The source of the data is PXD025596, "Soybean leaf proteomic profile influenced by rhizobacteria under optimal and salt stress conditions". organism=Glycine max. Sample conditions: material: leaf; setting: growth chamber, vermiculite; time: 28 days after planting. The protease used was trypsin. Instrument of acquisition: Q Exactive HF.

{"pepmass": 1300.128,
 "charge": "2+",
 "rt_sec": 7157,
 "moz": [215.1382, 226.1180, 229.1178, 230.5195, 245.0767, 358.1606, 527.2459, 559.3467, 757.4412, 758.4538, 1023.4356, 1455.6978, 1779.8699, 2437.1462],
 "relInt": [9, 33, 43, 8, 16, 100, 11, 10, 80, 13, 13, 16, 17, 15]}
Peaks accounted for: 215.1382 int TL | 226.1180 int PQ | 229.1178 b2 | 245.0767 int DE | 358.1606 b3 | 527.2459 int PQVSD | 559.3467 y5 | 757.4412 y7 | 1455.6978 y13 | 1779.8699 y16
Matches:
#1 IDEIFSDPQVSDYFADPTLAVEK	0.90
Bonds covered: 6 of 22
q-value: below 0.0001
From protein: ATP synthase delta chain, chloroplastic (LOC100819224, I1MUQ0)
Taxon: Glycine max